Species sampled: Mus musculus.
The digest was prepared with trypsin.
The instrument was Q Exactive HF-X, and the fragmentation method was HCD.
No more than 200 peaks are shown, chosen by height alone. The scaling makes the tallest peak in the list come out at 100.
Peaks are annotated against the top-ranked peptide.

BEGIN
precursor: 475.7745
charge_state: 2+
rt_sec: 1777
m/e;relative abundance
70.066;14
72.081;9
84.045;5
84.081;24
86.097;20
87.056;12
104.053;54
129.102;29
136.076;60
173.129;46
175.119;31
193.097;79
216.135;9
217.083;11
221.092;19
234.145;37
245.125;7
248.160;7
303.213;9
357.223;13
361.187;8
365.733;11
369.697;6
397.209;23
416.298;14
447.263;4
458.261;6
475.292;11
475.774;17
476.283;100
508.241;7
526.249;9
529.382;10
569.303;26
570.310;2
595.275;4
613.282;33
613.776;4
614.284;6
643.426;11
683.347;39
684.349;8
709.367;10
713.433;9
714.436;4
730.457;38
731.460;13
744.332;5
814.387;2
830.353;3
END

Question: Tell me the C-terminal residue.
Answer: Arginine (R)

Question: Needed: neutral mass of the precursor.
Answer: The calculation (m/z − 1.00728) × 2 returns 949.534 Da.

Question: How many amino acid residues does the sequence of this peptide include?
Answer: 8 residues in total.

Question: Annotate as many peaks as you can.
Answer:
175.119: y(1) +R
303.213: y(2) +K
416.298: y(3) +L
529.382: y(4) +L
643.426: y(5) +N
730.457: y(6) +S
365.733: y(6)(2+)
447.263: y(7)(2+) +Y
221.092: b(2) +GY
713.433: y(6)-NH3
357.223: y(6)-NH3(2+)
193.097: a(2)
475.774: parent(2+)
84.081: imm K-NH3
86.097: imm L/I
87.056: imm N
136.076: imm Y
714.436: y(6)-NH3+i
731.460: y(6)+i

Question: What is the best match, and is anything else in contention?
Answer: GYSNLLKR (0.99)
Probable second peptide in the scan: SIRPDNMSEYSK (3+), giving y(2) 234.145, y(3) 397.209, y(4) 526.249, b(5) 569.303, y(5) 613.282, b(6) 683.347, b(7) 814.387